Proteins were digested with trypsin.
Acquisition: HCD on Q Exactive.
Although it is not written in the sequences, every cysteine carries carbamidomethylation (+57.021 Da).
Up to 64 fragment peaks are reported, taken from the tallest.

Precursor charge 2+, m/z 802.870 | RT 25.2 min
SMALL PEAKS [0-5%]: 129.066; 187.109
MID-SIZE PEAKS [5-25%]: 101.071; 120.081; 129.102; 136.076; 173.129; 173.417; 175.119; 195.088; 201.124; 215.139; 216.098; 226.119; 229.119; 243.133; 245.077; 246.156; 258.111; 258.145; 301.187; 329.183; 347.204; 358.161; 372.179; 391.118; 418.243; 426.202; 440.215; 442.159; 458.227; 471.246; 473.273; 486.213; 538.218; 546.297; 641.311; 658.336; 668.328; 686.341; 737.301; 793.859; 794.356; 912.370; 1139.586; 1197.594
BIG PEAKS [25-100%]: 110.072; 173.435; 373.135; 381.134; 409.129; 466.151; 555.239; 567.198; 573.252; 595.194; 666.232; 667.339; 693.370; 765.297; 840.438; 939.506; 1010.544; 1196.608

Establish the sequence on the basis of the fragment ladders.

The precursor's neutral mass is 1603.725 Da, given m/z 802.870 and charge 2+.

The y series goes from the C-terminus, and its starting value is water plus a proton (19.018):
y1 175.119: +156.101 = R
y2 246.156: +71.037 = A
y3 347.204: +101.048 = T
y4 418.243: +71.039 = A
y5 546.297: +128.054 = Q
y6 693.370: +147.073 = F
y7 840.438: +147.068 = F
y8 939.506: +99.068 = V
y9 1010.544: +71.038 = A
y10 1139.586: +129.042 = E
y11 1196.608: +57.022 = G
Mass difference, last y ion to MH+: 408.12 = a gap of unknown composition

The b series goes from the N-terminus, and its starting value is a proton (1.007):
b 409.129: +408.122 = a gap of unknown composition
b 466.151: +57.022 = G
b 595.194: +129.043 = E
b 666.232: +71.038 = A
b 765.297: +99.065 = V
b 912.370: +147.073 = F

Putting the steps together: [408.122]GEAVFFQATAR. This is not a full sequence.

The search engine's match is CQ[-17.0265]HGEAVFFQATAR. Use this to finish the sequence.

The gap of 408.122 is C[+57.0215]Q[-17.0265]H, calculated 408.122.
The whole peptide comes to 1603.720 Da, against 1603.725 measured.

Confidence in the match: good
Fragment matches: 101.071 (imm. Q), 110.072 (imm. H), 120.081 (imm. F), 175.119 (y1), 195.088 (int(HG)), 246.156 (y2), 258.111 (int(GEA)), 347.204 (y3), 381.134 (a3), 391.118 (b3-18), 409.129 (b3), 418.243 (y4), 466.151 (b4), 546.297 (y5), 567.198 (a5), 595.194 (b5), 658.336 (y12-18^2), 666.232 (b6), 667.339 (y12^2), 693.370 (y6), 737.301 (a7), 765.297 (b7), 793.859 (p-18^2), 794.356 (p-17^2), 840.438 (y7), 912.370 (b8), 939.506 (y8), 1010.544 (y9), 1139.586 (y10), 1196.608 (y11)